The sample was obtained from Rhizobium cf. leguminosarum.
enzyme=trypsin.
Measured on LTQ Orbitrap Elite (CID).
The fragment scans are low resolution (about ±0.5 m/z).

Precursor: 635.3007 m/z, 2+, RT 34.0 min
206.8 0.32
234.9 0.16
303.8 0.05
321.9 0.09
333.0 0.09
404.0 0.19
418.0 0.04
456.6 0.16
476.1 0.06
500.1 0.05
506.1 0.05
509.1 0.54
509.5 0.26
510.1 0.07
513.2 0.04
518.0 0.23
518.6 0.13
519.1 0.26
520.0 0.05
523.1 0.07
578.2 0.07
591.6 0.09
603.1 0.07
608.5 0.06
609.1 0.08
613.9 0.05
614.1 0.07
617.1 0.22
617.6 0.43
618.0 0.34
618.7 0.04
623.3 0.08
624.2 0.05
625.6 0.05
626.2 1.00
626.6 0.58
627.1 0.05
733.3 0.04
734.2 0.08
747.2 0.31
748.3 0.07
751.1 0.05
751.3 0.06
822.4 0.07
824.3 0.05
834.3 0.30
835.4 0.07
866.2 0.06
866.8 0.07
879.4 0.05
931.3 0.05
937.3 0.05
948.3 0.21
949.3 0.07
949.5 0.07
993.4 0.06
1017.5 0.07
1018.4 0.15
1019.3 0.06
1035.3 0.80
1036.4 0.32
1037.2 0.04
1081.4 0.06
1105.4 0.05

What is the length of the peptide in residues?
A total of 12 residues.

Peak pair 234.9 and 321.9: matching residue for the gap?
A gap of 87.0 fits serine (S), residue mass 87.0.

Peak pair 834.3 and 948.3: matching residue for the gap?
The two peaks differ by 114.0; this matches asparagine (N), residue mass 114.0.

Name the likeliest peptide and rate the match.
SFSNSDIDASVK (near certain)

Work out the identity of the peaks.
333.0 = y3, 404.0 = y4, 519.1 = y5, 747.2 = y7, 834.3 = y8, 948.3 = y9, 1035.3 = y10, 518.0 = y10++, 591.6 = y11++, 234.9 = b2, 321.9 = b3, 523.1 = b5, 751.3 = b7, 866.2 = b8, 937.3 = b9, 614.1 = y6-H2O, 931.3 = y9-NH3, 1018.4 = y10-NH3, 509.1 = y10-H2O++, 418.0 = b4-H2O, 506.1 = b5-NH3, 734.2 = b7-NH3, 1105.4 = b11-H2O, 206.8 = a2, 626.2 = p-H2O++, 520.0 = y5 13C, 748.3 = y7 13C, 835.4 = y8 13C, 949.3 = y9 13C, 1019.3 = y10-NH3 13C, 1036.4 = y10 13C

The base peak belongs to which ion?
m/z 626.2, ion p-H2O++, the whole peptide after loss of water.

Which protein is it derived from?
Outer membrane protein assembly factor BamA (bamA, A0A2Z4Y9Z3, Rhizobium leguminosarum), residues 71 to 82; the same sequence is also encoded elsewhere (other genes: 1).

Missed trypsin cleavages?
None.